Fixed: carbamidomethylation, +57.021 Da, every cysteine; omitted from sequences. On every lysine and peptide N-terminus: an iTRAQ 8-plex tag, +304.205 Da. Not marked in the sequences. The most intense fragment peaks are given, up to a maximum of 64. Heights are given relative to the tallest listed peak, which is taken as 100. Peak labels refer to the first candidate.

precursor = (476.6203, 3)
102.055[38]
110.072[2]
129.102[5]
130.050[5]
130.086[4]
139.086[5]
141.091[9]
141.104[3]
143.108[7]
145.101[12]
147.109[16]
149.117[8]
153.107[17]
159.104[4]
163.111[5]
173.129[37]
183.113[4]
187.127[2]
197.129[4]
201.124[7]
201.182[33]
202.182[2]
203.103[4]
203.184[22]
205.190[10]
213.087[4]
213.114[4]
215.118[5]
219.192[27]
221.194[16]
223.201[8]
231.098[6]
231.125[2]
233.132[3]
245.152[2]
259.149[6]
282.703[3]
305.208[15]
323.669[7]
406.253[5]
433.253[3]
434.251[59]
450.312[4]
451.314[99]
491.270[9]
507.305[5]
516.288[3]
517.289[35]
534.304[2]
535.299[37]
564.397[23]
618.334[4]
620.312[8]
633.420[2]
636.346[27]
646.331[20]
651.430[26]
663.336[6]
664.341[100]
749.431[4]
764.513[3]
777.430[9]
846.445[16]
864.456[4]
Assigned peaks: 451.31 is y1, 564.40 is y2, 282.70 is y2++, 651.43 is y3, 764.51 is y4, 434.25 is b1, 535.30 is b2, 664.34 is b3, 777.43 is b4, 864.46 is b5, 633.42 is y3-H2O, 517.29 is b2-H2O, 646.33 is b3-H2O, 846.45 is b5-H2O, 406.25 is a1, 507.31 is a2, 636.35 is a3, 749.43 is a4, 173.13 is int. IS-CO, 183.11 is int. IS-H2O, 201.12 is int. IS, 203.10 is int. TE-CO, 213.09 is int. TE-H2O, 231.10 is int. TE, 102.06 is imm(E), 305.21 is cleaved tag
Hits: {"ETEISLK": "90%", "ETELSLK": "10%"}
Modified residues: only the fixed ones | Chemical formula: C49[13C]14H110N14[15N]2O20 | Calculated mass: 1426.8493 Da | Cleavages seen: 6 of 6 | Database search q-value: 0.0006 | Precursor neutral mass: 1426.839 Da

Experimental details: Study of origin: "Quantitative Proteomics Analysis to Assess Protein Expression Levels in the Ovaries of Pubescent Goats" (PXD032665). Organism: Capra hircus. Conditions of this sample: strain: Anhui white goat; material: ovary; itraq mix: prepubertal and pubertal ovaries. Enzyme: trypsin. Instrument: Q Exactive HF.